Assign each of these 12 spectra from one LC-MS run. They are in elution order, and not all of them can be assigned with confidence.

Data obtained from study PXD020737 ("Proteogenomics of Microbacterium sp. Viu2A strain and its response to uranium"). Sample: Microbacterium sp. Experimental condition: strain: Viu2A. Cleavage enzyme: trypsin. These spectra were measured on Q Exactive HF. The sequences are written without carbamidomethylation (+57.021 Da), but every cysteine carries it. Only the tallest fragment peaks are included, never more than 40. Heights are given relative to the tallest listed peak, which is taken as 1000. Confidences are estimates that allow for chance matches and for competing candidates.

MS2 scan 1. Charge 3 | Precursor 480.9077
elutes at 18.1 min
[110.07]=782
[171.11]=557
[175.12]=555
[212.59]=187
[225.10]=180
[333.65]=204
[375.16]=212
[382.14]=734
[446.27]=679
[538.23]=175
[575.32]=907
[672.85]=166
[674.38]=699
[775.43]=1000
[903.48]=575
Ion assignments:
110.07	H immonium
171.11	a2
175.12	y1
225.10	internal SH
333.65	b6++
375.16	b7-H2O++
446.27	y4
538.23	b5
575.32	y5
674.38	y6
775.43	y7
903.48	y8
Interpretation: PTDSHQTVEATVR
Confidence: 99%

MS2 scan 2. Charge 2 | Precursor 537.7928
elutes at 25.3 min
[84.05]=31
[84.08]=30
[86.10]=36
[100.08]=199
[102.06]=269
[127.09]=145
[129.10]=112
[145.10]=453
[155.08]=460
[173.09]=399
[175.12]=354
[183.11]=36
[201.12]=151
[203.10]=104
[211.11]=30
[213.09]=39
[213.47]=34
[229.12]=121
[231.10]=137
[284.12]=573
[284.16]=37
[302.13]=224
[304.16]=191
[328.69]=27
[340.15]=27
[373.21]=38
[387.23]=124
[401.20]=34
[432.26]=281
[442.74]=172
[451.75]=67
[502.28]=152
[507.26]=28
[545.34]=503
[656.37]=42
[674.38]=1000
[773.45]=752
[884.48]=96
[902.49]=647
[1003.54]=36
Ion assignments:
84.05	E-H2O immonium
84.08	K-NH3 immonium
86.10	L/I immonium
102.06	E immonium
145.10	a2
155.08	b2-H2O
173.09	b2
175.12	y1
201.12	internal EV-CO
203.10	internal TE-CO
211.11	internal EV-H2O
213.09	internal TE-H2O
229.12	internal EV
231.10	internal TE
284.12	b3-H2O
302.13	b3
304.16	y2
328.69	y5-H2O++
373.21	a4
387.23	y6++
401.20	b4
432.26	y3
442.74	y7-H2O++
451.75	y7++
502.28	y8++
545.34	y4
656.37	y5-H2O
674.38	y5
773.45	y6
884.48	y7-H2O
902.49	y7
1003.54	y8
Interpretation: ATEVELKER
Confidence: 99%

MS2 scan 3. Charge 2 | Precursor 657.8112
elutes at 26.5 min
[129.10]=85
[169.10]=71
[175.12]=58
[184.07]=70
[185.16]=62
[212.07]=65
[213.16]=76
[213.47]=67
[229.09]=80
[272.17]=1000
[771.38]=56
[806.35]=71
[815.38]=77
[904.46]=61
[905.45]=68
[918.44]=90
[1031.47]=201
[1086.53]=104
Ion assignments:
169.10	internal PA
175.12	y1
212.07	b2-NH3
229.09	b2
272.17	y2
771.38	y6
918.44	y7
1086.53	y9
Interpretation: NNPAFQQQDPR
Confidence: 99%

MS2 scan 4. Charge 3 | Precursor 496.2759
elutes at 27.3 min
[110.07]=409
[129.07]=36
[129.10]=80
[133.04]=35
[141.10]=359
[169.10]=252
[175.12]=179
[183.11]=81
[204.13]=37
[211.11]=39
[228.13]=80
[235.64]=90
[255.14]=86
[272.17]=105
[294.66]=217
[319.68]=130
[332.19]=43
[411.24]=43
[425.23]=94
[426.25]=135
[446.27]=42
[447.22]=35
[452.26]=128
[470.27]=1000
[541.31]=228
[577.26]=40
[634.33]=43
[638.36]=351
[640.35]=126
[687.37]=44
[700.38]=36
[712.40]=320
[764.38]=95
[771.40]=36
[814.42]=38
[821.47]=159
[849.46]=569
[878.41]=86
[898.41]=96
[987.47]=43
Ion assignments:
110.07	H immonium
141.10	internal PA-CO
169.10	internal PA
175.12	y1
235.64	b4++
255.14	y2-NH3
272.17	y2
319.68	y6++
425.23	b7++
452.26	b4-H2O
470.27	b4
541.31	y5
638.36	y6
687.37	y12++
712.40	b6
849.46	b7
Interpretation: IAERVE(me)HPAPTPR
Confidence: 30%
Other candidates: IAE(me)RVEHPAPTPR 30%; IAER(me)VEHPAPTPR 30%
The fragments leave the site open.

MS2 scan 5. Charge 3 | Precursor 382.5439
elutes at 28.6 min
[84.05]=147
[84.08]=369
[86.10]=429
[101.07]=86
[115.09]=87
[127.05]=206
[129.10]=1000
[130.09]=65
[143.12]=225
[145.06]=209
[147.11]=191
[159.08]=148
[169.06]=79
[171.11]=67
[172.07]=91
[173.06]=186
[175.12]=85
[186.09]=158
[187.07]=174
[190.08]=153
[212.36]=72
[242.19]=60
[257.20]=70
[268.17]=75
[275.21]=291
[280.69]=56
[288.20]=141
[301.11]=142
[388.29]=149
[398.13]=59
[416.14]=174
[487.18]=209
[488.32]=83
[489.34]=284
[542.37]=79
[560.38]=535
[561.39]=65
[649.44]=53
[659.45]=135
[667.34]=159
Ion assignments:
84.05	Q-NH3 immonium
84.08	K-NH3 immonium
86.10	L/I immonium
101.07	Q immonium
129.10	y1-H2O
130.09	y1-NH3
143.12	internal AV-CO
145.06	a2
147.11	y1
159.08	internal DA-CO
171.11	internal AV
173.06	b2
186.09	internal GQ
187.07	internal DA
242.19	internal LK
257.20	y2-H2O
275.21	y2
280.69	y5++
301.11	b3
388.29	y3
398.13	b4-H2O
416.14	b4
487.18	b5
489.34	y4
542.37	y5-H2O
560.38	y5
659.45	y6
Interpretation: N(deam)GQDAVATLKK
Confidence: 95%

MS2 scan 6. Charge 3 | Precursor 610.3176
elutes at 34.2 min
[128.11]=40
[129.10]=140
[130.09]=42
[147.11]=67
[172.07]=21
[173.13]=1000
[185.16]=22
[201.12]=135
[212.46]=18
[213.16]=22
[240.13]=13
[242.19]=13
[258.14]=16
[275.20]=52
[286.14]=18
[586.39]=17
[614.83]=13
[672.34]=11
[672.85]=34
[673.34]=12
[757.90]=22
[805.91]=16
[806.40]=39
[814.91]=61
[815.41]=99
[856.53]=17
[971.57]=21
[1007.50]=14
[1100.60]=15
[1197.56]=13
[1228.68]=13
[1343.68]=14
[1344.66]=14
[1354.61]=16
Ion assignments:
129.10	y1-H2O
130.09	y1-NH3
147.11	y1
172.07	internal NG
173.13	a2
201.12	b2
242.19	internal LK
275.20	y2
286.14	internal GID
586.39	y5
672.85	y11++
757.90	y13++
805.91	y14-H2O++
806.40	y14-NH3++
814.91	y14++
815.41	y14++ 13C
856.53	y7
971.57	y8
1100.60	y9
1344.66	y11
Interpretation: SLNGIDEEN(deam)NRPTLKK
Confidence: 70%
Other candidates: SLN(deam)GIDEENNRPTLKK 20%; SLNGIDEENN(deam)RPTLKK 5%
The fragments leave the site open.

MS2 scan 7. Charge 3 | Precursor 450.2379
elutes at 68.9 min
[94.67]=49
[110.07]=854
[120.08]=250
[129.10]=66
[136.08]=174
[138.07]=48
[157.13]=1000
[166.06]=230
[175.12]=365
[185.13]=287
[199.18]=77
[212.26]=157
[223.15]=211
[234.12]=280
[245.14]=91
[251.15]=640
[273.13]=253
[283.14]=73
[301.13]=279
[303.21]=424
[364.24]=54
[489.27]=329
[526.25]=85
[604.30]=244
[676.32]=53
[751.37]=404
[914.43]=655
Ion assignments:
110.07	H immonium
120.08	F immonium
136.08	Y immonium
157.13	a2
175.12	y1
185.13	b2
223.15	internal LH-CO
245.14	y4++
251.15	internal LH
273.13	internal HY-CO
301.13	internal HY
303.21	y2
364.24	internal LLH
489.27	y4
526.25	y8++
604.30	y5
751.37	y6
914.43	y7
Interpretation: ALLHYFDGEKR
Confidence: 99%

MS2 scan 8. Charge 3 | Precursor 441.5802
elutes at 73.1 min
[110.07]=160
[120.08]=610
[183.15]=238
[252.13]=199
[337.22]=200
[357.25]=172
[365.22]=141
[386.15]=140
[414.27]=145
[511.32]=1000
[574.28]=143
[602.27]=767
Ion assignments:
110.07	H immonium
120.08	F immonium
252.13	internal PGP
357.25	y3
365.22	internal PIPG
414.27	y4
511.32	y5
574.28	a5
602.27	b5
Interpretation: PYHGFPIPGPLK
Confidence: 90%

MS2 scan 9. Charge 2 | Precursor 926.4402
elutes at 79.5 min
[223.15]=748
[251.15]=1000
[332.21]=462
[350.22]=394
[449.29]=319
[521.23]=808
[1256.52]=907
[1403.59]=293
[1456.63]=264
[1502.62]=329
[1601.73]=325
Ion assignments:
223.15	a2
251.15	b2
332.21	b3-H2O
350.22	b3
449.29	b4
521.23	y5
1256.52	y11
1403.59	y12
1601.73	y14
Interpretation: HLVVFPMYTQN(deam)GSSDR
Confidence: 90%

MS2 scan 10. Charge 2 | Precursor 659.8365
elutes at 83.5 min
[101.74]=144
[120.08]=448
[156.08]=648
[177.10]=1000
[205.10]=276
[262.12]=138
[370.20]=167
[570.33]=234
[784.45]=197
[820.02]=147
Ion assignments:
120.08	F immonium
156.08	y1
177.10	a2
205.10	b2
262.12	b3
370.20	y3
570.33	y5
784.45	y7
Interpretation: GFGSGETISLTLH
Confidence: 99%

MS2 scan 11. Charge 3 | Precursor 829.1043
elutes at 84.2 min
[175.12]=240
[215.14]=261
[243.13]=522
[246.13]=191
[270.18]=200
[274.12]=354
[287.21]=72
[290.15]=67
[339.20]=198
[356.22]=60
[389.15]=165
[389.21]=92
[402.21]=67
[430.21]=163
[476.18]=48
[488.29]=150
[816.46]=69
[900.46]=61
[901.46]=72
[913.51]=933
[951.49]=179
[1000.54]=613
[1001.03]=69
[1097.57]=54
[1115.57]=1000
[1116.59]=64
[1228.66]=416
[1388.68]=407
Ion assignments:
175.12	y1
215.14	a2
243.13	b2
356.22	b3
900.46	y17++
Interpretation: LEIEVTGSGASEIPRDESNLIVR selected as M+1
Confidence: 55%

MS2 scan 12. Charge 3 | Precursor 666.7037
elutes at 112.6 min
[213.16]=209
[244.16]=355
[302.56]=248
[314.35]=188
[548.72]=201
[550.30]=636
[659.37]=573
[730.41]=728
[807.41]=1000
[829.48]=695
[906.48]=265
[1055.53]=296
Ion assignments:
213.16	internal LV
244.16	y2
659.37	y6
730.41	y7
829.48	y8
1055.53	b11
Interpretation: SGVAADQVDLVIVATISNPK selected as M+1
Confidence: 90%